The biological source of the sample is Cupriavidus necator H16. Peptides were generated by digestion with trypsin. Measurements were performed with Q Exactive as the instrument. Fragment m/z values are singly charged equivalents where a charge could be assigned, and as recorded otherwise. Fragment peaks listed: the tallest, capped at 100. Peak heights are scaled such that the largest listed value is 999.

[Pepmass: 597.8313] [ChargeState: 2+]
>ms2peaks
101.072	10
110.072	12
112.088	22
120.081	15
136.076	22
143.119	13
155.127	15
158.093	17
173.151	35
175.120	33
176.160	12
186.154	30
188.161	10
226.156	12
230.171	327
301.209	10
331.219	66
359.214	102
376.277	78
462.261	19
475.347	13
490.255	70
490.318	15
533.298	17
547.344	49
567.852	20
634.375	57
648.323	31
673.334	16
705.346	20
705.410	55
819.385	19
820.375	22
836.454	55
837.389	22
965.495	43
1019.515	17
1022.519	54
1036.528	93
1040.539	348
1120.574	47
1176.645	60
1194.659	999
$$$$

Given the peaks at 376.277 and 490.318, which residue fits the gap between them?
Gap: 114.041 | Match: asparagine (N) | Residue mass: 114.043

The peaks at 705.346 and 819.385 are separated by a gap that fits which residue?
It works out to 114.039, which fits asparagine (N) (residue mass 114.043).

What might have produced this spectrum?
(tmt)-EMASGNK(tmt)
How sure: very strong

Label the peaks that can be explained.
ion	m/z
cleaved tag	230.171
a1	331.219
b1	359.214
y1	376.277
a2	462.261
b2	490.255
y2	490.318
a3	533.298
y3	547.344
y4	634.375
b4	648.323
b5	705.346
y5	705.410
b6	819.385
y6	836.454
precursor	1194.659

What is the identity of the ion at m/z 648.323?
m/z 648.323: b4, the first 4 residues (EMAS), charge 1+.

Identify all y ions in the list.
y1, y2, y3, y4, y5 and y6.

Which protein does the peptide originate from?
Chaperone protein DnaK (dnaK, Q0K757), residues 447 to 453.